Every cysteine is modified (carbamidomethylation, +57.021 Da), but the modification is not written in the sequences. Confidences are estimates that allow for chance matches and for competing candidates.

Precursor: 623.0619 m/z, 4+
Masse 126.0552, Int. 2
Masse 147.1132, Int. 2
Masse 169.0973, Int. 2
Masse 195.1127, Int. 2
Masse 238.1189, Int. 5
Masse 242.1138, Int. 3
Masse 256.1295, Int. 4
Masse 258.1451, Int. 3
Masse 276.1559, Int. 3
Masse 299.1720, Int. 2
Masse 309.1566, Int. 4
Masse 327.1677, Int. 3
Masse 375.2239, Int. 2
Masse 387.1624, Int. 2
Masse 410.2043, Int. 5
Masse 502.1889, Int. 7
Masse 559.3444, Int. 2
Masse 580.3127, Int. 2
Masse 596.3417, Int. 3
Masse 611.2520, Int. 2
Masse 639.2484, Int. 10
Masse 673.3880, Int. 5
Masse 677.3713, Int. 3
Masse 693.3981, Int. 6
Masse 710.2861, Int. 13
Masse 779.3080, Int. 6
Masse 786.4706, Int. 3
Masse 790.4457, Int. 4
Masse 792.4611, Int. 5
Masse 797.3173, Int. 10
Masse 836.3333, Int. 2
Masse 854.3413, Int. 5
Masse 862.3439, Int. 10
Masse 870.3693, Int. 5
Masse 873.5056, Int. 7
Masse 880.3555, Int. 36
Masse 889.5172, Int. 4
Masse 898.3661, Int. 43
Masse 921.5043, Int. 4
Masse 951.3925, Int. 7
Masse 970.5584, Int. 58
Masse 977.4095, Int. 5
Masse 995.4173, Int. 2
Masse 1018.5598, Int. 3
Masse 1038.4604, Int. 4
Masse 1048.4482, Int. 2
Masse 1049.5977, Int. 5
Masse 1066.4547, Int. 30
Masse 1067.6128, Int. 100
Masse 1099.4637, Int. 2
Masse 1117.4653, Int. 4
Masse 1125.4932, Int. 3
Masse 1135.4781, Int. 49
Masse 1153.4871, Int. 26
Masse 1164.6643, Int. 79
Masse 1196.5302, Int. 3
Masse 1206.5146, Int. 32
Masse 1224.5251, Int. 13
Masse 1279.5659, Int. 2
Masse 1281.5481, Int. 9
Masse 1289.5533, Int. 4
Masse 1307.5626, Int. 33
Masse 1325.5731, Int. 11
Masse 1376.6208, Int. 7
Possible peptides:
1. RDDDHASTPASATPPPSINALVEK [99%]
Modified residues: none
Formula: C105H169N31O39
Monoisotopic mass: 2488.2194 Da
Precursor mass error: -0.4 ppm
Cleavages seen: 20 of 23
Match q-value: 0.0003
Source protein: Coronin (LOC113494470, A0A7E5VK19)
Observed mass: 2488.218 Da
Fragment matches:
ion	m/z
y1	147.1132
internal PA	169.0973
internal PP	195.1127
internal PAS-H2O	238.1189
internal PAS	256.1295
y2-H2O	258.1451
y2	276.1559
internal INA	299.1720
internal PASA	327.1677
y3	375.2239
b3	387.1624
b4	502.1889
y5	559.3444
internal PPSINA	580.3127
internal PSINAL	596.3417
a5	611.2520
b5	639.2484
y6	673.3880
b6	710.2861
b7-H2O	779.3080
y7	786.4706
b7	797.3173
a8	870.3693
y8	873.5056
b8-H2O	880.3555
b8	898.3661
y9	970.5584
b9-H2O	977.4095
b9	995.4173
a10	1038.4604
b10-H2O	1048.4482
y10-H2O	1049.5977
b10	1066.4547
y10	1067.6128
a11	1125.4932
b11-H2O	1135.4781
b11	1153.4871
y11	1164.6643
a12	1196.5302
b12-H2O	1206.5146
b12	1224.5251
b13-H2O	1307.5626
b13	1325.5731

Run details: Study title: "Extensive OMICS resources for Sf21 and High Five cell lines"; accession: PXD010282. Species listed for the study: Spodoptera frugiperda and Trichoplusia ni. Digestion was done with trypsin. Fragments with a clear isotope pattern were recalculated as singly charged ions.